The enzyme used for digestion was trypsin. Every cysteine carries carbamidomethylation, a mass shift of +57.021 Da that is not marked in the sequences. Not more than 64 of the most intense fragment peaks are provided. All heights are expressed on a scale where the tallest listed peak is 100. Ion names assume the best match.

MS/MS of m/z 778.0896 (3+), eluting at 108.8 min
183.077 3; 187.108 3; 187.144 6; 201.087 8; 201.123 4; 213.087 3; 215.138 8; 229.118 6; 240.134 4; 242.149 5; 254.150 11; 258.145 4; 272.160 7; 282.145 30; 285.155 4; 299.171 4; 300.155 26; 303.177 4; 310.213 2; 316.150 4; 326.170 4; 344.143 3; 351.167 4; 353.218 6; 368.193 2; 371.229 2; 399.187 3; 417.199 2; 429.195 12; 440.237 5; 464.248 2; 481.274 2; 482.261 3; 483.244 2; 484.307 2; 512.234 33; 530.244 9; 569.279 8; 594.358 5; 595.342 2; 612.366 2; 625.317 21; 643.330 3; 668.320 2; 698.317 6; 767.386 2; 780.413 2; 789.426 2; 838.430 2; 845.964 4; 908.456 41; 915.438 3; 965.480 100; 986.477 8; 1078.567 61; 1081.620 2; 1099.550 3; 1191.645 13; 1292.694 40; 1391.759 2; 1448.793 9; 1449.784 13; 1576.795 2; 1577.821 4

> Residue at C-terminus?
The residue is arginine (R).

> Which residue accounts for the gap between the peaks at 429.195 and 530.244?
gap=101.049; residue=threonine (T); residue mass=101.048

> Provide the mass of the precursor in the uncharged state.
Applying (m/z − 1.00728) × 3 yields 2331.247 Da.

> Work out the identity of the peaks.
303.177 [y2 +QR]; 440.237 [y3 +H]; 569.279 [y4 +E]; 698.317 [y5 +E]; 908.456 [y7 +PI]; 965.480 [y8 +G]; 483.244 [y8^2+]; 1078.567 [y9 +L]; 1191.645 [y10 +I]; 1292.694 [y11 +T]; 1391.759 [y12 +V]; 1448.793 [y13 +G]; 201.087 [b2 +(ac)-AS]; 300.155 [b3 +V]; 429.195 [b4 +E]; 530.244 [b5 +T]; 643.330 [b6 +L]; 780.413 [y14-NH3^2+]; 183.077 [b2-H2O]; 282.145 [b3-H2O]; 512.234 [b5-H2O]; 625.317 [b6-H2O]; 272.160 [a3]; 187.108 [internal SV]; 187.144 [internal TL-CO]; 201.123 [internal VT]; 215.138 [internal TL]; 229.118 [internal VE]; 240.134 [internal GVT-H2O]; 242.149 [internal LQ]; 258.145 [internal GVT]; 285.155 [internal QGV]; 299.171 [internal LQG]; 316.150 [internal SVE]; 371.229 [internal GVTI]; 417.199 [internal SVET]; 1449.784 [y13 isotope]

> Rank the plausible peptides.
(ac)-ASVETLLQGVTILGPIEEHQR
Confidence: almost certain
Also possible: none found

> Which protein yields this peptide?
Malate synthase (SMACR_05223, A0A8S8ZTF3), residues 2 to 22.